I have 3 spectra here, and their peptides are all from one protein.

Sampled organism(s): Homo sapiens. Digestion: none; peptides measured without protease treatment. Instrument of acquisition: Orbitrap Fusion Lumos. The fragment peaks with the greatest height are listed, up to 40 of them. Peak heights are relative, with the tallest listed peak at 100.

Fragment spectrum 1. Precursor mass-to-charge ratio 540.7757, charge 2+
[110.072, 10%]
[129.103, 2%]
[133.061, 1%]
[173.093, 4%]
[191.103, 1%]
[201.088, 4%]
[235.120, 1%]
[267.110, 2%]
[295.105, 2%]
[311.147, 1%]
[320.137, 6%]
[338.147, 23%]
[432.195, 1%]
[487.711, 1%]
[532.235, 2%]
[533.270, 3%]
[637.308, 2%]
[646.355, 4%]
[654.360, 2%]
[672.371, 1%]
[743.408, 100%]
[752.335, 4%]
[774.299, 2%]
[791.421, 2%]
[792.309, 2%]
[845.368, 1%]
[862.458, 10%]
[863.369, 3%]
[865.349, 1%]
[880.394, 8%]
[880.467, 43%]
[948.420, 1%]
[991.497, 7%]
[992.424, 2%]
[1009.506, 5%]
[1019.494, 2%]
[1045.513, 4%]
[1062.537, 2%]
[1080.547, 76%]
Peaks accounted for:
- y7, 743.408
- p, 1080.547
- y8, 880.467
- b3, 338.147
- b8, 862.458
- imm H, 110.072
- b9, 991.497
- b3-H2O, 320.137
- y9, 1009.506
- y6, 646.355
- a2, 173.093
- b2, 201.088
- y5, 533.270
- internal-EH, 267.110
- b7, 791.421
- internal-PLSRAE, 654.360
- internal-HP, 235.120
Candidate peptides:
#1 AEHPLSRAEA 0.99

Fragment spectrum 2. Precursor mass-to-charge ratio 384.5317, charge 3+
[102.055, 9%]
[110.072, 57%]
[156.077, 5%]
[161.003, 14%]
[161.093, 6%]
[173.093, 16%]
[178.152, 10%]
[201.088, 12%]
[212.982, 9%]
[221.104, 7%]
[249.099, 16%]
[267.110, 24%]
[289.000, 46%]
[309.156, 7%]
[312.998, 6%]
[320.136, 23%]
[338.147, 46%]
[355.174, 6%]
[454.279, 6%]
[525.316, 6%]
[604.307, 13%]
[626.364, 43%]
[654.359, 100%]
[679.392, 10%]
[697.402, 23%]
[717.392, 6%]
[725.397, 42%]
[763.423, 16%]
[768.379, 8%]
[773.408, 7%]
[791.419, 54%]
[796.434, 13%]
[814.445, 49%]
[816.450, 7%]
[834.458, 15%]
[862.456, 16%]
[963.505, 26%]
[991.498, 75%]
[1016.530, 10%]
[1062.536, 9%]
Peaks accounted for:
- internal-PLSRAE, 654.359
- b9, 991.498
- imm H, 110.072
- b7, 791.419
- y8, 814.445
- b3, 338.147
- a9, 963.505
- internal-EH, 267.110
- b3-H2O, 320.136
- b8, 862.456
- a7, 763.423
- a2, 173.093
- internal-EH-H2O, 249.099
- a8, 834.458
- y8-H2O, 796.434
- y6, 604.307
- b2, 201.088
- b10, 1062.536
- imm E, 102.055
- b7-H2O, 773.408
- b6-H2O++, 309.156
- y2, 161.093
- internal-PLSR, 454.279
- y7, 717.392
- internal-PLSRA, 525.316
Candidate peptides:
#1 AEHPLSRAEAA 0.99

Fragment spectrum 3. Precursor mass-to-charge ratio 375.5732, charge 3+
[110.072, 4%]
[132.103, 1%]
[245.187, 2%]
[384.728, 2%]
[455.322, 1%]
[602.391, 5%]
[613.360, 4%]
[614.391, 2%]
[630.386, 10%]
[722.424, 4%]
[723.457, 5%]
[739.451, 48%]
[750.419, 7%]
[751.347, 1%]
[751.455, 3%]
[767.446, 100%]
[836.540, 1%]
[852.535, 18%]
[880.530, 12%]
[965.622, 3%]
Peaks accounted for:
- b6, 767.446
- a6, 739.451
- a7, 852.535
- b7, 880.530
- b5, 630.386
- b6-NH3, 750.419
- a5, 602.391
- imm H, 110.072
- b5-NH3, 613.360
- y2, 245.187
- y1, 132.103
Candidate peptides:
#1 RRGIFHIIL 0.99

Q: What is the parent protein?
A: Nucleolar pre-ribosomal-associated protein 1 (URB1, O60287).